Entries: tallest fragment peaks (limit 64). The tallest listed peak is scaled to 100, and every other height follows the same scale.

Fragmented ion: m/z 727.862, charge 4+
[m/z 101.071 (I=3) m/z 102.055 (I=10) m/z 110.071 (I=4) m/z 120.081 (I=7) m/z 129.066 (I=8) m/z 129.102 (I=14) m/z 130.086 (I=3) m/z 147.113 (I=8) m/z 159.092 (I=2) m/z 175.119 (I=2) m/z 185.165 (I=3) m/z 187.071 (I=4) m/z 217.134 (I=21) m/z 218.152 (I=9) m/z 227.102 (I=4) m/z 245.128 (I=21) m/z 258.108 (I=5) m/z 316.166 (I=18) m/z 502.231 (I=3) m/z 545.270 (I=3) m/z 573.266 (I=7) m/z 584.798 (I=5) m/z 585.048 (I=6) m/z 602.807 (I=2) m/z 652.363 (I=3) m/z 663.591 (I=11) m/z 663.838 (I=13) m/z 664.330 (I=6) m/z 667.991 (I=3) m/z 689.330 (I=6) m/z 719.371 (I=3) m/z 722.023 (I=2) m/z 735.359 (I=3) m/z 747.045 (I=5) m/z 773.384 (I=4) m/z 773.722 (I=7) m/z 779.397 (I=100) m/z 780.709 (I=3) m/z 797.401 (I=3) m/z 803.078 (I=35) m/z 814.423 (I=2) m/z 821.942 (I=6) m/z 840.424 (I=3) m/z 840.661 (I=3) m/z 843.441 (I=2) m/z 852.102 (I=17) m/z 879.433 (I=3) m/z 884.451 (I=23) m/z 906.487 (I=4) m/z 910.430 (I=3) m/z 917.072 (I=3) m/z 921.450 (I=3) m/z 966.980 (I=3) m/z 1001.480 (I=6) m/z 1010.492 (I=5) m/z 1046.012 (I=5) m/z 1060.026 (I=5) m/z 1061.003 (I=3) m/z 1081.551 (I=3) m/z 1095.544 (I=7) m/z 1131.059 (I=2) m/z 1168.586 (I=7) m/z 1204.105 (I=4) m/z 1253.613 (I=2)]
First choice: AGEPFAPGANPMHGRDRNGAVASMLSVAK
Confidence: fairly high, 90%
Alternatives: none found
Mods: none
Calculated mass: 2907.4232 Da
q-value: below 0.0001
From protein: Formate acetyltransferase (Amuc_1543, B2ULH7)
Position in protein: 627-655
Protein's organism: Akkermansia muciniphila
Stretches of unproven order: A1-G2, G8-D16, R17-V27
Peak annotations:
101.071,a2
102.055,imm(E)
110.071,imm(H)
120.081,imm(F)
129.066,b2
129.102,y1-H2O
130.086,y1-NH3
147.113,y1
187.071,int(GE)
217.134,int(PF-CO)
218.152,y2
227.102,int(EP)
245.128,int(PF)
258.108,b3
316.166,int(PFA)
502.231,b5
545.270,a6
573.266,b6
652.363,y13^2+
663.591,y26^4+
663.838,y26^4+ 13C
747.045,y22^3+
779.397,y23^3+
803.078,y24^3+
852.102,y25^3+
884.451,y26^3+
921.450,b28^3+
1168.586,y23^2+
1204.105,y24^2+

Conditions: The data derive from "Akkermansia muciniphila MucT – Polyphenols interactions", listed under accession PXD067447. Organism of origin: Akkermansia muciniphila ATCC BAA-835. Recorded for this sample: strain: MucT (ATCC BAA-835); material: cells; medium: basal medium; treatment: vehicle control; time: 21 h. Protein cleavage by trypsin. MS/MS on Orbitrap Exploris 480, fragmentation by HCD.